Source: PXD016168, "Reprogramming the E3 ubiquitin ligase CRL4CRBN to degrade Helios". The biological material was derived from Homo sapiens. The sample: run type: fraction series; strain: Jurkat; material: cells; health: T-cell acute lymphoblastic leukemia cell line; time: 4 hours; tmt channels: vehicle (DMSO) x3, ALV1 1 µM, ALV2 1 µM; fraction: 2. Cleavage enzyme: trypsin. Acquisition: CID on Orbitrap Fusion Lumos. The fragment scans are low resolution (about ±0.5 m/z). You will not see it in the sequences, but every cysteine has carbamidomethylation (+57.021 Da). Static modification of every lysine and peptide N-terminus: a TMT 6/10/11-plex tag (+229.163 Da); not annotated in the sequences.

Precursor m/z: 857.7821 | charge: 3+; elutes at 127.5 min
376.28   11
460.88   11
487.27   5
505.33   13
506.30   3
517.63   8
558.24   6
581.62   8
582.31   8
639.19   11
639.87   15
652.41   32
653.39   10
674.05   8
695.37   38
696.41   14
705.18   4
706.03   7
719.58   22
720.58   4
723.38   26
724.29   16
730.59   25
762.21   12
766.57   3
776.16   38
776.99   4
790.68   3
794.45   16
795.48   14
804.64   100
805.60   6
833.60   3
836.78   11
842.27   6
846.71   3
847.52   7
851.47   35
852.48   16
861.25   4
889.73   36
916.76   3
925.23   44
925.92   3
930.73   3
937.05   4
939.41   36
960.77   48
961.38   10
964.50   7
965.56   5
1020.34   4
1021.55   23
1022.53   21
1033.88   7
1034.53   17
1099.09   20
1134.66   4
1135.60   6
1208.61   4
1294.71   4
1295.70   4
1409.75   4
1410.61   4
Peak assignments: y1 +K at 376.28; y2 +E at 505.33; y3 +F at 652.41; y4 +A at 723.38; y5 +A at 794.45; y6 +G at 851.47; y7 +I at 964.50; y8 +G at 1021.55; y9 +L at 1134.66; y10 +C at 1294.71; y11 +D at 1409.75; y15^2+ at 939.41; b3 +QEA at 558.24; b4 +H at 695.37; b6^2+ +PQ at 460.88; b10^2+ at 719.58; b11^2+ +L at 776.16; b12^2+ +G at 804.64; b14^2+ +IG at 889.73; b15^2+ +A at 925.23; b16^2+ +A at 960.77; y2 M+1 at 506.30; y3 M+1 at 653.39; b4 M+1 at 696.41; y4 M+1 at 724.29; y6 M+1 at 852.48; y7 M+1 at 965.56; y10 M+1 at 1295.70; y11 M+1 at 1410.61
Sequences that fit:
1) QEAHPQLEDCLGIGAAFEK (firm)
Molecular formula: C107[13C]8H181N27[15N]2O35S
Error: +1.6 ppm
Protein match: Inositol 1,4,5-trisphosphate receptor-interacting protein-like 1 (ITPRIPL1, Q6GPH6)
Taxon: Homo sapiens
Measured neutral mass: 2570.324 Da
Order taken from the database: Q1-A3, P5-Q6, L7-E8